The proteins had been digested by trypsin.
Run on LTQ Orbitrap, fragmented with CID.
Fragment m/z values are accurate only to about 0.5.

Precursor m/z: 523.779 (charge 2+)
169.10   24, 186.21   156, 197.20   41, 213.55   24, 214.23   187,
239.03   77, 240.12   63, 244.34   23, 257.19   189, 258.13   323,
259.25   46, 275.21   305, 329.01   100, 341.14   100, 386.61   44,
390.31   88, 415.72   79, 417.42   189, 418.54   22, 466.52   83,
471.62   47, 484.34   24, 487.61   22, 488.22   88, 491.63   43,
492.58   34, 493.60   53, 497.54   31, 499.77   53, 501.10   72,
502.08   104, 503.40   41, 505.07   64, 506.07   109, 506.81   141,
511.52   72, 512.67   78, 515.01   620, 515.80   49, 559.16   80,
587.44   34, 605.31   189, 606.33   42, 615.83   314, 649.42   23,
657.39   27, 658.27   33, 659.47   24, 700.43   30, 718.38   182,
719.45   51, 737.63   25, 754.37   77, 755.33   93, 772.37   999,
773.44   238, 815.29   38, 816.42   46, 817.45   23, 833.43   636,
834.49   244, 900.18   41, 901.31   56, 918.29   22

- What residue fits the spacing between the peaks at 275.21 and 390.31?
  The step is 115.10; aspartate (D) has residue mass 115.03 and matches it.

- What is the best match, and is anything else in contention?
  * NVDISKDQK (confidence 99%)

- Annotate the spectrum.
  a2: 186.21
b2-NH3: 197.20
b2: 214.23
y2-H2O: 257.19
y2-NH3: 258.13
y2: 275.21
b3: 329.01
y3: 390.31
y7++: 417.42
p-H2O++: 515.01
y5: 605.31
y5 M+1: 606.33
b6: 657.39
y6-H2O: 700.43
y6: 718.38
y6 M+1: 719.45
b7-H2O: 754.37
b7-NH3: 755.33
b7: 772.37
b7 M+1: 773.44
y7-NH3: 816.42
y7-NH3 M+1: 817.45
y7: 833.43
y7 M+1: 834.49

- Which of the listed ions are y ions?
  y2, y3, y5, y6 and y7.

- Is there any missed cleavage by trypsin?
  Uncut after K6; total 1.